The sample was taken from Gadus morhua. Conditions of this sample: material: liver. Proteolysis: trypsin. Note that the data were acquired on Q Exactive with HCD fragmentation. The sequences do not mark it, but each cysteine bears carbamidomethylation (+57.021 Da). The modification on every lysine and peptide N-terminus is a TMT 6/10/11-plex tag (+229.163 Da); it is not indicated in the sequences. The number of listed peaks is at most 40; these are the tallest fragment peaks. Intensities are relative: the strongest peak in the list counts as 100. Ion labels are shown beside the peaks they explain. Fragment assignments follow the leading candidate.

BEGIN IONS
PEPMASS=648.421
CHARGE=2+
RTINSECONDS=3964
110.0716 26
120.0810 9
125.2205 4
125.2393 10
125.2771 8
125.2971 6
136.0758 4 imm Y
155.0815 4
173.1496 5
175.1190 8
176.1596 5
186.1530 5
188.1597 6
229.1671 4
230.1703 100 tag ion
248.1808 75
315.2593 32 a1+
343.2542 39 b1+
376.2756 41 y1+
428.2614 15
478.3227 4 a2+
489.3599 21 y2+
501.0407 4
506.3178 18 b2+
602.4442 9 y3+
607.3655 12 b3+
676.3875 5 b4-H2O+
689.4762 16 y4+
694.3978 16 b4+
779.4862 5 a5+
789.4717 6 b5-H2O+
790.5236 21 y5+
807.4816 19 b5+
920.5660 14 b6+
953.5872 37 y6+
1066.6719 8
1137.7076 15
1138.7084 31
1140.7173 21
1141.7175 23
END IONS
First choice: IYTSLLK
Estimated probability: 99%
Lower-ranked matches: nothing close
Mods: only the fixed ones | Elemental formula: C56[13C]8H108N10[15N]2O15 | Intensity explained: 59% | Bond coverage: 6 of 6 | Source protein: Catenin (cadherin-associated protein), delta 1 (ctnnd1, A0A8C5BYQ7)